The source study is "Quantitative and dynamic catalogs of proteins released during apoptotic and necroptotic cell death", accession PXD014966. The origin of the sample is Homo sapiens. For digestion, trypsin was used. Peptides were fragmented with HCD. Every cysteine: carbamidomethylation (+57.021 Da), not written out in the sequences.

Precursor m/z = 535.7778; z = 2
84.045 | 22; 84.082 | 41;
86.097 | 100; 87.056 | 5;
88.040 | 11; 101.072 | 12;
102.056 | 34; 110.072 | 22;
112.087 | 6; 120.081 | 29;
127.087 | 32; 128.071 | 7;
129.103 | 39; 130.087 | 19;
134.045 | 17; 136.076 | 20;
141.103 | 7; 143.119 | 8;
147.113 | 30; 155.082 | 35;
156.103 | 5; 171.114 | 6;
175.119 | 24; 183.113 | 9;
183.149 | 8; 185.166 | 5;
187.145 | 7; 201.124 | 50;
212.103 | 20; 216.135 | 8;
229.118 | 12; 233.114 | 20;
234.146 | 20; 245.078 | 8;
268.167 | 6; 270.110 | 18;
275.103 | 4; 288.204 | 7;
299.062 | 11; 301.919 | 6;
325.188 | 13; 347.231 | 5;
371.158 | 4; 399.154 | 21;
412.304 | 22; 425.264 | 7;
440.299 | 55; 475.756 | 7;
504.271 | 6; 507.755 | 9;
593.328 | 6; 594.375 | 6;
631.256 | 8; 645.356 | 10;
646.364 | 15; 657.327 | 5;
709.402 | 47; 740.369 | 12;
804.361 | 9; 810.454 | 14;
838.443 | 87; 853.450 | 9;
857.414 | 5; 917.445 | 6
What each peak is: [(134.05, "y1 +D"), (233.11, "y2 +V"), (631.26, "y6"), (440.30, "b4"), (594.38, "b6 +PG"), (709.40, "b7 +D"), (838.44, "b8 +E"), (412.30, "a4"), (810.45, "a8"), (268.17, "internal GLP"), (270.11, "internal PGD"), (325.19, "internal GLPG"), (399.15, "internal PGDE"), (84.05, "E-H2O immonium"), (86.10, "L/I immonium"), (88.04, "D immonium"), (102.06, "E immonium"), (112.09, "R-NH3 immonium")]
Best match: RLGLPGDEVD, high, 99%
Modifications: none; Error: +0.6 ppm; Intensity explained: 45%; Bonds covered: 5 of 9; From protein: DNA-dependent protein kinase catalytic subunit (PRKDC, P78527); Protein positions: 2704-2713; Protein's organism: Homo sapiens; Neutral mass: 1069.541 Da